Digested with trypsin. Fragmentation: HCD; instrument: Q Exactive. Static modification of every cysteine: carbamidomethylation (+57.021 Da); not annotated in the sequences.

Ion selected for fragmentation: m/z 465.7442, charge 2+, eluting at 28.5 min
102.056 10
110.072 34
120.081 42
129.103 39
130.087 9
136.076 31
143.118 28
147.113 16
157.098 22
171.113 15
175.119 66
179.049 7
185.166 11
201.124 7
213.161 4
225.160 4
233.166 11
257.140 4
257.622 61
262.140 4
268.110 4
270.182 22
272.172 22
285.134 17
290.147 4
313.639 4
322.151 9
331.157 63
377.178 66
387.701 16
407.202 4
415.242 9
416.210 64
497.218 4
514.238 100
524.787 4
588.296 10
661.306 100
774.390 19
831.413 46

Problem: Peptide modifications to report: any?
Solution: Negative.

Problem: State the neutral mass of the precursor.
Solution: It comes to 929.474 Da, via (m/z − 1.00728) × 2.

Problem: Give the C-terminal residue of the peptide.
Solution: Residue: arginine (R).

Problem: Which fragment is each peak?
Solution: 514.238 y4+ | 661.306 y5+ | 377.178 y3+ | 175.119 y1+ | 416.210 y7++ | 331.157 y5++ | 257.622 y4++ | 831.413 y7+ | 120.081 immonium F | 129.103 a2+ | 110.072 immonium H | 143.118 internal GL-CO | 157.098 b2+ | 270.182 b3+ | 774.390 y6+ | 285.134 internal FH | 387.701 y6++ | 171.113 internal GL | 322.151 y5-H2O++ | 290.147 y2+ | 257.140 internal FH-CO | 407.202 y7-H2O++

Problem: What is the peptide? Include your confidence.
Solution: VGLFHSDR (near certain, 99%)

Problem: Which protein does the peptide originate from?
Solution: Polyhomeotic-like protein 2 (PHC2, Q8IXK0), residues 677 to 684.